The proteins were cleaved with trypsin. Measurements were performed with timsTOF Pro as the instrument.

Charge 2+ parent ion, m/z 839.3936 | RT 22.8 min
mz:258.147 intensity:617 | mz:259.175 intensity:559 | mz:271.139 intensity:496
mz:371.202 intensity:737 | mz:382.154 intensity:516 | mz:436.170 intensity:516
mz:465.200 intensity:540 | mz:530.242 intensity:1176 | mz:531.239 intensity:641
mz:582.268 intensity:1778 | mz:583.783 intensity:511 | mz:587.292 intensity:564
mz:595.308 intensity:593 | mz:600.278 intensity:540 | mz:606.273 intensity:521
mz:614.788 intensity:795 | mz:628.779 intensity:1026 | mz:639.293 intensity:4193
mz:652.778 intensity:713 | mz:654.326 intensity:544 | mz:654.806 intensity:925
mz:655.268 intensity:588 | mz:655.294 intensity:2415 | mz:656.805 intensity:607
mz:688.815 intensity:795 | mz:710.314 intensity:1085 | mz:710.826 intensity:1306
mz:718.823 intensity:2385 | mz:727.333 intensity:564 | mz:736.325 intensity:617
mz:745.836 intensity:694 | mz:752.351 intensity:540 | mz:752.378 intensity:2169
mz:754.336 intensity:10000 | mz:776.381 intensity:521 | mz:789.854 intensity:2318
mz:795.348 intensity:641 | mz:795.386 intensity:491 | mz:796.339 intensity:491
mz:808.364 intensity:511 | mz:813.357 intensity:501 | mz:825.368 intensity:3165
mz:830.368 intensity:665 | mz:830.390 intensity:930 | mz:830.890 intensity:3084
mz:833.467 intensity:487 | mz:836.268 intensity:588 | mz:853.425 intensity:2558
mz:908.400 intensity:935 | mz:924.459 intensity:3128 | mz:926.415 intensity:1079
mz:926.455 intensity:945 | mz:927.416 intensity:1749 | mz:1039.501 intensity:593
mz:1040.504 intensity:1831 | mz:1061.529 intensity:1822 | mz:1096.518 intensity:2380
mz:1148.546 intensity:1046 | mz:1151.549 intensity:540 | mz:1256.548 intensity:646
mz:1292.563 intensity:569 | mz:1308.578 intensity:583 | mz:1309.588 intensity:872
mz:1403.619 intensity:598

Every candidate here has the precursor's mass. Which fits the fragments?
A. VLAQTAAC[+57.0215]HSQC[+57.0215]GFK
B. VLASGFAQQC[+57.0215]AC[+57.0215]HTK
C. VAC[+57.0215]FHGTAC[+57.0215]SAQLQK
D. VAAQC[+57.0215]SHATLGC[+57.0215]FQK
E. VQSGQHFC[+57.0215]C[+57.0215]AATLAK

D. Matches (b and y ions) = 3 for A, 1 for B, 3 for C, 19 for D and 1 for E.

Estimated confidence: 99%
Peak identities:
m/z 258.15: y_2-NH3
m/z 271.14: AAQ internal
m/z 530.24: b_5
m/z 582.27: y_4
m/z 628.78: b_12²⁺
m/z 639.29: y_5
m/z 710.31: y_12-NH3²⁺
m/z 718.82: y_12²⁺
m/z 736.33: b_7-H2O
m/z 745.84: y_13-NH3²⁺
m/z 752.38: y_6
m/z 754.34: b_7
m/z 789.85: y_14²⁺
m/z 825.37: b_8
m/z 830.39: parent-H2O²⁺
m/z 830.89: parent-NH3²⁺
m/z 853.43: y_7
m/z 908.40: b_9-H2O
m/z 924.46: y_8
m/z 926.42: b_9
m/z 1039.50: b_10
m/z 1061.53: y_9
m/z 1096.52: b_11
m/z 1148.55: y_10
m/z 1256.55: b_12
m/z 1308.58: y_11
m/z 1309.59: y_11 iso1
m/z 1403.62: b_13